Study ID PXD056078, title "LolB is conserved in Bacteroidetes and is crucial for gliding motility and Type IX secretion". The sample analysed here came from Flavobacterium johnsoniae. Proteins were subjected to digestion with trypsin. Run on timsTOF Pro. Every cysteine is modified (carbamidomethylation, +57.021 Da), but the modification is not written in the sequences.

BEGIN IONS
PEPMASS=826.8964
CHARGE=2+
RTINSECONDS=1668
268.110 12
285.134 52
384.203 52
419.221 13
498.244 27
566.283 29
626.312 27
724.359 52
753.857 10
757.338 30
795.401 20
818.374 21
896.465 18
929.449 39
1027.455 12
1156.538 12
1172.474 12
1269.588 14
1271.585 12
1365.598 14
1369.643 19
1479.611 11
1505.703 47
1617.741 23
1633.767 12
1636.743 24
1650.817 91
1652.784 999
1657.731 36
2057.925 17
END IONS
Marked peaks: 419.221 y4, 566.283 y5, 724.359 y7, 795.401 y8, 896.465 y9, 1269.588 y12, 1505.703 y14, 285.134 b2, 384.203 b3, 498.244 b4, 626.312 b5, 757.338 b6, 753.857 b14^2+, 818.374 parent-NH3^2+, 1652.784 parent
Sequence: FHVNQMTAGTFTGNK (99%)
Modifications: none; Elemental formula: C72H109N21O22S; Theoretical neutral mass: 1651.7777 Da; Intensity explained: 80%; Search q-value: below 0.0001; Precursor neutral mass: 1651.778 Da